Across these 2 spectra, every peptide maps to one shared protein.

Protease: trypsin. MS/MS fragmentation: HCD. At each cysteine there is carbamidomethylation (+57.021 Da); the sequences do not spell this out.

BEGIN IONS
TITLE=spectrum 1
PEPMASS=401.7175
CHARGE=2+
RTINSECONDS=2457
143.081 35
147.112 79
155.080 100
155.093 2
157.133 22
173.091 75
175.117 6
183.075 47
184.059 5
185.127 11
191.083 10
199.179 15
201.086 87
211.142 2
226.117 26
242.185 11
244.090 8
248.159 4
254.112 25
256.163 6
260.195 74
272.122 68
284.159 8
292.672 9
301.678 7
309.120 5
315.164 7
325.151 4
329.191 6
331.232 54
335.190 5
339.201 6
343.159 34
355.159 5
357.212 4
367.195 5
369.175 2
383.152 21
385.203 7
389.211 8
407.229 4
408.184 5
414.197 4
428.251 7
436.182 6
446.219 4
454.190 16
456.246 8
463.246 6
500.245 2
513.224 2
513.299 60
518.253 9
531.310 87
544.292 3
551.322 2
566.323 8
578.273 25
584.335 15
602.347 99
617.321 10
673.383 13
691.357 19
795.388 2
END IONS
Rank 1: EAAEAALK (prob. 99%)
Peak assignments: 602.347 -> y6+, 531.310 -> y5+, 201.086 -> b2+, 147.112 -> y1+, 173.091 -> a2+, 260.195 -> y2+, 272.122 -> b3+, 513.299 -> y5-H2O+, 331.232 -> y3+, 183.075 -> b2-H2O+, 143.081 -> internal AA, 343.159 -> internal AAEA, 254.112 -> b3-H2O+, 157.133 -> internal AL-CO, 383.152 -> b4-H2O+, 454.190 -> b5-H2O+, 584.335 -> y6-H2O+, 673.383 -> y7+, 242.185 -> y2-H2O+, 185.127 -> internal AL, 292.672 -> y6-H2O++, 301.678 -> y6++, 385.203 -> internal EAAL, 256.163 -> internal AAL

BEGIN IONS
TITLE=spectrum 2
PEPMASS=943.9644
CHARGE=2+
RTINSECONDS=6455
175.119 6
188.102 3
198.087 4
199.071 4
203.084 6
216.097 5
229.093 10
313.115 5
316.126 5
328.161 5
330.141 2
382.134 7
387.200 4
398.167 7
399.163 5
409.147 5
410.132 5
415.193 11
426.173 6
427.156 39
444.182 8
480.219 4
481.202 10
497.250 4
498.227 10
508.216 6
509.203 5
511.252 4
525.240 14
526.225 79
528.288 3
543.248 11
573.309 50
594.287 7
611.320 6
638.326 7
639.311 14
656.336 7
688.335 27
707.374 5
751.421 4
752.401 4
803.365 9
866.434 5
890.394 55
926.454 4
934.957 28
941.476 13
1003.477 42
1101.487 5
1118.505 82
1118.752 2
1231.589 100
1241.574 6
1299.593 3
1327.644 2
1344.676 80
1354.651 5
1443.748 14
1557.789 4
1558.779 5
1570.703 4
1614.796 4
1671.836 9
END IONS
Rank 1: QSGGNVIIDISDDGGGINR (prob. 99%)
Peak assignments: 1231.589 -> y12+, 1118.505 -> y11+, 1344.676 -> y13+, 526.225 -> b6-NH3+, 890.394 -> y9+, 573.309 -> y6+, 1003.477 -> y10+, 427.156 -> b5-NH3+, 934.957 -> p-H2O++, 688.335 -> y7+, 1443.748 -> y14+, 525.240 -> b6-H2O+, 639.311 -> b7-NH3+, 543.248 -> b6+, 229.093 -> internal GGN, 1671.836 -> y17+, 803.365 -> y8+, 444.182 -> b5+, 638.326 -> b7-H2O+, 656.336 -> b7+, 175.119 -> y1+, 426.173 -> b5-H2O+, 316.126 -> internal SGGN, 216.097 -> b2+, 328.161 -> internal GGNV, 313.115 -> b4-NH3+, 1101.487 -> y11-NH3+, 866.434 -> b9-H2O+, 752.401 -> b8-NH3+, 199.071 -> b2-NH3+, 198.087 -> b2-H2O+, 1614.796 -> y16+, 1557.789 -> y15+, 188.102 -> a2+, 330.141 -> b4+, 1327.644 -> y13-NH3+

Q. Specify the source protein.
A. histidine kinase (B9G79_02145, A0A1Z3N4Q8, Bdellovibrio bacteriovorus).

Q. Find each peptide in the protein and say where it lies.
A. EAAEAALK (199-206), QSGGNVIIDISDDGGGINR (419-437).

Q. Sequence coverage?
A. They account for 27 of the protein's 682 residues (4%).